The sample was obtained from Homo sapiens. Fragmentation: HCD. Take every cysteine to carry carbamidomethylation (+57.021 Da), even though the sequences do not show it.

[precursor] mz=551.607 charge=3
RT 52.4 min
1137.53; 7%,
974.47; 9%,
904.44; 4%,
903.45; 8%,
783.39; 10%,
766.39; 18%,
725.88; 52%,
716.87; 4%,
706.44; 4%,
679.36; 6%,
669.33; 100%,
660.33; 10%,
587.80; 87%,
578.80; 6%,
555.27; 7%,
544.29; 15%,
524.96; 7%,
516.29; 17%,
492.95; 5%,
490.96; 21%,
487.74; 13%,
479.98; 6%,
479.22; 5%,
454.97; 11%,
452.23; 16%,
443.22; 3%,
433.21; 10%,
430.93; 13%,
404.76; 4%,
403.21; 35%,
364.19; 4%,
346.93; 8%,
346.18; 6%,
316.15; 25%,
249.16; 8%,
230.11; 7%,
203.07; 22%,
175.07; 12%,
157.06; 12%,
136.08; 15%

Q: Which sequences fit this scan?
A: SDLYSLAHSYLGGGGR
Estimated confidence: confident
Not ruled out: nothing close

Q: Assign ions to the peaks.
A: 346.18 [y4]; 403.21 [y5]; 516.29 [y6]; 679.36 [y7]; 766.39 [y8]; 903.45 [y9]; 452.23 [y9++]; 487.74 [y10++]; 544.29 [y11++]; 587.80 [y12++]; 669.33 [y13++]; 725.88 [y14++]; 783.39 [y15++]; 203.07 [b2]; 316.15 [b3]; 479.22 [b4]; 1137.53 [b10]; 443.22 [y9-H2O++]; 578.80 [y12-H2O++]; 660.33 [y13-H2O++]; 716.87 [y14-H2O++]; 175.07 [a2]; 364.19 [int. LYS]; 136.08 [imm. Y]